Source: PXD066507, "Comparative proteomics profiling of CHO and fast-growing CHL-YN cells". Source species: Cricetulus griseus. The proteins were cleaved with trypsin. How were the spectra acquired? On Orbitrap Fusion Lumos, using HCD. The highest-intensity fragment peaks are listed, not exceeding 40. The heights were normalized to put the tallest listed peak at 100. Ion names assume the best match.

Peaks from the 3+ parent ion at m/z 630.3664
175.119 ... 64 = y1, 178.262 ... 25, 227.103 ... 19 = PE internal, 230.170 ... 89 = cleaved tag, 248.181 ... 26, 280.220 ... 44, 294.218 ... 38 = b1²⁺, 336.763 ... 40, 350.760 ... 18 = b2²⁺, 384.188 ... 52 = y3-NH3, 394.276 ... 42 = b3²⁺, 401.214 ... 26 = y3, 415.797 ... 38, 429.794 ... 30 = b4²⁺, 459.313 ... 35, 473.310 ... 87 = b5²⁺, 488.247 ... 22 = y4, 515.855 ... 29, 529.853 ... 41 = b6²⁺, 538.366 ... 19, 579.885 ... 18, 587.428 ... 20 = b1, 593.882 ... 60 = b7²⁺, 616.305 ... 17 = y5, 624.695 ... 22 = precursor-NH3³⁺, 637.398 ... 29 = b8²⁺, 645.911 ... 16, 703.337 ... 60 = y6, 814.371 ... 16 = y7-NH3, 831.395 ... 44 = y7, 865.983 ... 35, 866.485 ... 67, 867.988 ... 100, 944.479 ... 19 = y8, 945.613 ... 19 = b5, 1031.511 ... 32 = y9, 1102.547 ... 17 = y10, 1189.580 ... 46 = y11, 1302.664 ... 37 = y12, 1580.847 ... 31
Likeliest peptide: [TMT6plex]-K[TMT6plex]ISASLQSQSPER (0.99)
Chemical formula: C75[13C]8H143N21[15N]2O26
Matched intensity: 65%
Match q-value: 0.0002
Observed mass: 1888.077 Da
Order not fixed by the main ion series: P11-E12